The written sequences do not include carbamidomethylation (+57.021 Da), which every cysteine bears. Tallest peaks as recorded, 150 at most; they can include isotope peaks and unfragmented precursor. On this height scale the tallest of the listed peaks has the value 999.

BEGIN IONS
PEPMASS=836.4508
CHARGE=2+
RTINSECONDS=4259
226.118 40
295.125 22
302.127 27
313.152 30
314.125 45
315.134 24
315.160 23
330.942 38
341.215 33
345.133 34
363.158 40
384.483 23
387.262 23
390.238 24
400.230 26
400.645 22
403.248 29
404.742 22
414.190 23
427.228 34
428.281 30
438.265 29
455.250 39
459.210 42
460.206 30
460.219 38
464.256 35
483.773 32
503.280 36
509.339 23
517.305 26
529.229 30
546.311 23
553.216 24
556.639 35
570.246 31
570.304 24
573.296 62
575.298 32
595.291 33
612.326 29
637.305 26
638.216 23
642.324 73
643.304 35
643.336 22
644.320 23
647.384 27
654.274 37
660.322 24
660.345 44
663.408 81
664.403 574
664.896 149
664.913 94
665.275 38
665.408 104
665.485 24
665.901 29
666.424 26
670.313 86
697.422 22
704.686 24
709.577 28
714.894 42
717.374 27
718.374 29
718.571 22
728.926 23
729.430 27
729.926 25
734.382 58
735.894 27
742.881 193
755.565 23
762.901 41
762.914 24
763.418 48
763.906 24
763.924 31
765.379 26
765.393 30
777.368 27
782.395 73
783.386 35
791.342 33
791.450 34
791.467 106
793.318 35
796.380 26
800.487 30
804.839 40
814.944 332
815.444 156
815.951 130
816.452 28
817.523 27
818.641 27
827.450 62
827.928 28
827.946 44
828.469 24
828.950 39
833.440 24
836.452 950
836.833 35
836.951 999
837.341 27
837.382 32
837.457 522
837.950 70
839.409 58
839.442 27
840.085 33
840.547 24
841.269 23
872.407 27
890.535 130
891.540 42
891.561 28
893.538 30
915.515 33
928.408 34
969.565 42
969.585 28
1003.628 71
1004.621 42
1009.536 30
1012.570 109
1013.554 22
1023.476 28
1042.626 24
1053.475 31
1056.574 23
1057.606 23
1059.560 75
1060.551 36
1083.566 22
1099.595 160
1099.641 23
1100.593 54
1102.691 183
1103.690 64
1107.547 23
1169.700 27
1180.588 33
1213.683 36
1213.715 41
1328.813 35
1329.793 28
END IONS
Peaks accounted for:
y_6	800.487
y_7 +D	915.515
y_8 +P	1012.570
y_9 +S	1099.595
y_13²⁺	762.914
b_4	460.219
b_5 +L	573.296
b_6 +S	660.322
b_8 +PD	872.407
b_6-H2O	642.324
b_6-NH3	643.304
precursor-H2O²⁺	827.450
precursor-NH3²⁺	827.928
precursor²⁺	836.452
precursor-H2O²⁺ 13C	827.946
precursor²⁺ 13C	836.951
precursor²⁺ 13C2	837.457
y_9 13C	1100.593
Peptide candidates:
#1 FPSQLSPDLK(+43.01)DLLR: outside chance, 35%

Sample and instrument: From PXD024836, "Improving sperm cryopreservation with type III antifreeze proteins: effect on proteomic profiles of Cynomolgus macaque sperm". Conditions of this sample: organism: Macaca fascicularis; material: sperm. Cleavage enzyme: trypsin. The mass spectrometer was timsTOF Pro.